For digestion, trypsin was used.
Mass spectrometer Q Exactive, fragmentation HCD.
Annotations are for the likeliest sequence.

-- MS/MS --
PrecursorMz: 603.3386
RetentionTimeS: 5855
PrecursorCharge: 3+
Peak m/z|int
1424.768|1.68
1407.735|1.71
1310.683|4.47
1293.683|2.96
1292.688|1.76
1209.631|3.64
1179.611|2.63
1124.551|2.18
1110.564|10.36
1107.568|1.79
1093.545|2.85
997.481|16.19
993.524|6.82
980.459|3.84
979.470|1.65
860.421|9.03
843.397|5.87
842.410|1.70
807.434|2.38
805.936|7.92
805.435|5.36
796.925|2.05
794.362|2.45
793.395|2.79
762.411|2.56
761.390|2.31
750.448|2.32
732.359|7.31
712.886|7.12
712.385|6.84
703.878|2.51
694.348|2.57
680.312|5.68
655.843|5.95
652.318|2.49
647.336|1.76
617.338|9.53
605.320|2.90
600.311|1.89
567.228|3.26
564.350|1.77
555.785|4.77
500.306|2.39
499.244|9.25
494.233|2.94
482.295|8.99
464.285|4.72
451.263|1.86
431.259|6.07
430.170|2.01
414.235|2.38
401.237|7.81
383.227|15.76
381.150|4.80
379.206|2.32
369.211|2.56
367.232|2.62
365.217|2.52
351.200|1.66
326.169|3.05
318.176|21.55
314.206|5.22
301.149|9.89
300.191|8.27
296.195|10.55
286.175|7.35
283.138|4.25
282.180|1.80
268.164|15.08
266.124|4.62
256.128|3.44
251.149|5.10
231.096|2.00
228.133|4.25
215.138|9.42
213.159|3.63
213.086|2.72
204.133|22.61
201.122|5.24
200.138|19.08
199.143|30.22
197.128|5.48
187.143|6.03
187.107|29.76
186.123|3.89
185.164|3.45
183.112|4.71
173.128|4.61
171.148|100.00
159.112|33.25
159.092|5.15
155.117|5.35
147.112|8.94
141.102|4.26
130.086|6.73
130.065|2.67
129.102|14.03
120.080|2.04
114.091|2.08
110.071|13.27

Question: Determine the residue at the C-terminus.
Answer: K = lysine.

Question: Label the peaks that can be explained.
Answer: 110.07 [imm(H)], 129.10 [y1-H2O], 130.09 [y1-NH3], 147.11 [y1], 159.09 [imm(W)], 171.15 [a2], 173.13 [int(TV-CO)], 183.11 [int(TV-H2O)], 185.16 [int(VL-CO)], 186.12 [y2-H2O], 187.11 [y2-NH3], 187.14 [int(LT-CO)], 197.13 [int(LT-H2O)], 199.14 [b2], 200.14 [int(LN-CO)], 201.12 [int(TV)], 204.13 [y2], 213.16 [int(VL)], 215.14 [int(LT)], 228.13 [int(LN)], 251.15 [int(LH)], 266.12 [int(HQ)], 268.16 [b3-H2O], 282.18 [int(SVL-H2O)], 286.18 [b3], 296.20 [int(VLT-H2O)], 300.19 [int(SVL)], 301.15 [y3-NH3], 314.21 [int(VLT)], 318.18 [y3], 367.23 [b4-H2O], 379.21 [int(LHQ)], 381.15 [int(HQD)], 401.24 [int(SVLT)], 414.24 [y4-NH3], 430.17 [int(QDW)], 431.26 [y4], 451.26 [int(TVLH)], 494.23 [int(LHQD)], 499.24 [y8++], 555.79 [y9++], 567.23 [int(HQDW)], 600.31 [y5-NH3], 605.32 [y10++], 617.34 [y5], 647.34 [y11-NH3++], 655.84 [y11++], 703.88 [y12-NH3++], 712.39 [y12++], 712.89 [y12++ iso1], 732.36 [y6], 796.93 [y14-NH3++], 805.44 [y14++], 805.94 [y14++ iso1], 842.41 [y7-H2O], 843.40 [y7-NH3], 860.42 [y7], 979.47 [y8-H2O], 980.46 [y8-NH3], 997.48 [y8], 1093.55 [y9-NH3], 1110.56 [y9], 1209.63 [y10], 1310.68 [y11]

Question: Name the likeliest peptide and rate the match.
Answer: VVSVLTVLHQDWLNGK
P(correct): 99%

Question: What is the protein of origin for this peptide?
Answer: Immunoglobulin gamma-1 heavy chain (P0DOX5, Homo sapiens), residues 304 to 319; it is shared, with other genes numbering 3.

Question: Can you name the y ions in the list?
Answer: y1, y2, y3, y4, y5, y6, y7, y8, y9, y10, y11, y12 and y14.